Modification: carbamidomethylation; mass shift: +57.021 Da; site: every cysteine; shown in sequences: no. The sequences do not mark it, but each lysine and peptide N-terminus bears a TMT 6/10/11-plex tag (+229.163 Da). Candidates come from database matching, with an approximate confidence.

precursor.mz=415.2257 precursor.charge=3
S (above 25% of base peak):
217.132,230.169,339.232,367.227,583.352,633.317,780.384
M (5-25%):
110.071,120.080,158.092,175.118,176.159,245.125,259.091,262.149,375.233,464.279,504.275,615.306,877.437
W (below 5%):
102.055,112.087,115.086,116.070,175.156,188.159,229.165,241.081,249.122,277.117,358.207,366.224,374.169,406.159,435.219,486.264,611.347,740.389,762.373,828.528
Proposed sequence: HPFEELSR
P(correct): 0.99
Could also be: none
Mods: only the fixed ones | Intensity explained: 86% | Protein match: Protein FAM76A (NEMVEDRAFT_v1g232079, A7RPE7) | Protein positions: 13-20 | Taxon: Nematostella vectensis | Observed mass: 1242.655 Da
Labelled peaks: 175.118 [y1], 262.149 [y2], 375.233 [y3], 504.275 [y4], 633.317 [y5], 780.384 [y6], 877.437 [y7], 367.227 [b1], 464.279 [b2], 611.347 [b3], 740.389 [b4], 435.219 [b5++], 158.092 [y1-NH3], 245.125 [y2-NH3], 358.207 [y3-NH3], 486.264 [y4-H2O], 615.306 [y5-H2O], 762.373 [y6-H2O], 339.232 [a1], 583.352 [a3], 241.081 [internal-EE-H2O], 249.122 [internal-FE-CO], 259.091 [internal-EE], 277.117 [internal-FE], 374.169 [internal-PFE], 406.159 [internal-FEE], 102.055 [E immonium], 110.071 [H immonium], 112.087 [R-NH3 immonium], 120.080 [F immonium], 230.169 [whole tag]

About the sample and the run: Species sampled: Nematostella vectensis. Experimental condition: material: decellularized mesoglea (extracellular matrix). Digestion was done with trypsin. The spectra were recorded on Q Exactive.